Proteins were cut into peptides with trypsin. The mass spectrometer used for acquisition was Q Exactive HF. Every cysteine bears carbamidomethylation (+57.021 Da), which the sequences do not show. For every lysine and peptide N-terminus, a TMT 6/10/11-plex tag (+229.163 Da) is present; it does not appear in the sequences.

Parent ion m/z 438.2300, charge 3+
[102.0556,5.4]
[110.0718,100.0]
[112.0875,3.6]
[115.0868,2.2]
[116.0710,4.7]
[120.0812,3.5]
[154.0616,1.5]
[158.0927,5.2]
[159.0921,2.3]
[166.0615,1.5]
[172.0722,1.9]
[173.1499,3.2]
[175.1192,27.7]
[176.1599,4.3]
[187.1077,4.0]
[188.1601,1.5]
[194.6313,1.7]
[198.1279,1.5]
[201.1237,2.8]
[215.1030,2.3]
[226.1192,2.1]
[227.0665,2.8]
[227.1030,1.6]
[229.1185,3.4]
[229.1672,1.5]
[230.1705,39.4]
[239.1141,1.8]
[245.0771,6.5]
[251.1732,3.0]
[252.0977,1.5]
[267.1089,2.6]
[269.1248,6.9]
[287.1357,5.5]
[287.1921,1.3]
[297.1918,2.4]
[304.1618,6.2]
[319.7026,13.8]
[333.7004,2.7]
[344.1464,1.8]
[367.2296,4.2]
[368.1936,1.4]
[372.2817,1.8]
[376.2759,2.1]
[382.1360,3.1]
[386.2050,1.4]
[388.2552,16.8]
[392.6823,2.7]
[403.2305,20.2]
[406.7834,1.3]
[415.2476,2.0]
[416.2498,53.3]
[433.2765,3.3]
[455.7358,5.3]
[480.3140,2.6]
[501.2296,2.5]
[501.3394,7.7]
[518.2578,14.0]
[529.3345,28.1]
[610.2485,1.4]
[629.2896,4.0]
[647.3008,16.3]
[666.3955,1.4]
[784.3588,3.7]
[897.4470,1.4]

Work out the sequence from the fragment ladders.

The precursor is at m/z 438.2300, its charge is 3+, and its neutral mass is 1311.668 Da.

The y ladder begins at 19.018 (water plus a proton) and is read from the C-terminus:
y1 175.1192: +156.1014 = R
y2 304.1618: +129.0426 = E
y3 403.2305: +99.0687 = V
y4 518.2578: +115.0273 = D
y5 647.3008: +129.0430 = E
y6 784.3588: +137.0580 = H
y7 897.4470: +113.0882 = L/I
The last y ion falls 415.23 short of MH+, which corresponds to W with the terminal +229.16

The b series goes from the N-terminus, and its starting value is a proton (1.007):
b1 416.2498: +415.2425 = W with the terminal +229.16
b2 529.3345: +113.0847 = L/I
b3 666.3955: +137.0610 = H

This spectrum was matched to WIHEDVER, which has a computed mass of 1311.677 Da. Telling L from I takes more than these masses.

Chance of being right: 0.90
Fragment matches: 102.0556 [immonium E]; 110.0718 [immonium H]; 112.0875 [immonium R-17]; 158.0927 [y1-17]; 159.0921 [immonium W]; 175.1192 [y1]; 187.1077 [internal DV-28]; 201.1237 [internal VE-28]; 215.1030 [internal DV]; 227.0665 [internal ED-18]; 229.1185 [internal VE]; 230.1705 [intact tag]; 239.1141 [internal HE-28]; 245.0771 [internal ED]; 267.1089 [internal HE]; 287.1357 [y2-17]; 304.1618 [y2]; 333.7004 [b3^2+]; 344.1464 [internal EDV]; 382.1360 [internal HED]; 386.2050 [y3-17]; 388.2552 [a1]; 392.6823 [y6^2+]; 403.2305 [y3]; 416.2498 [b1]; 455.7358 [b5^2+]; 501.2296 [y4-17]; 501.3394 [a2]; 518.2578 [y4]; 529.3345 [b2]; 629.2896 [y5-18]; 647.3008 [y5]; 666.3955 [b3]; 784.3588 [y6]; 897.4470 [y7]